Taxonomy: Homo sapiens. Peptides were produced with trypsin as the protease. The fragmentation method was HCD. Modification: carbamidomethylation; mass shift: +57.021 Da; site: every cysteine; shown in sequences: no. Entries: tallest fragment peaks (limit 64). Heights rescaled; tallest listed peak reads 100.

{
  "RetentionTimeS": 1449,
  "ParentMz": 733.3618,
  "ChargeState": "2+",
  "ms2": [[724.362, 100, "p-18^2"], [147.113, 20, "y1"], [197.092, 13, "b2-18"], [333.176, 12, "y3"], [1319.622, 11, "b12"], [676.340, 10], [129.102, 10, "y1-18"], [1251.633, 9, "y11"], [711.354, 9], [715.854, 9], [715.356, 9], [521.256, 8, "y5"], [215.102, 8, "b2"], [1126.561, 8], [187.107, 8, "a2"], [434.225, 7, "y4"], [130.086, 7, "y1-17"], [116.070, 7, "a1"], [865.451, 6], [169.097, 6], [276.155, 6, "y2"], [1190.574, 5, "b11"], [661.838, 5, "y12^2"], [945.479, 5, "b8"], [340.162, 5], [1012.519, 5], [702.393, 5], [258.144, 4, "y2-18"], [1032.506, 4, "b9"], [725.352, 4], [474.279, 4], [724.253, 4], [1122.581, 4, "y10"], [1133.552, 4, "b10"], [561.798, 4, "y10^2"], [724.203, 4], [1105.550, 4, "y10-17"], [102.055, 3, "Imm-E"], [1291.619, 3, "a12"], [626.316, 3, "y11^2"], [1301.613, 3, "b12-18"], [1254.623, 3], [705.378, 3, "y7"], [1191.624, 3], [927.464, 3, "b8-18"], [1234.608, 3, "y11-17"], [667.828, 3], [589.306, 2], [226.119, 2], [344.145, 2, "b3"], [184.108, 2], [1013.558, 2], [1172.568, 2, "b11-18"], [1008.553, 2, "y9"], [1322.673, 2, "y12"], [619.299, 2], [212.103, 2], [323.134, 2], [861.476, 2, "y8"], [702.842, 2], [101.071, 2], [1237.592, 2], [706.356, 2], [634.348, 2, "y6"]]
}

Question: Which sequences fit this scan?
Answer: [+42.0106]-TAENFRALSTGEK [0.99]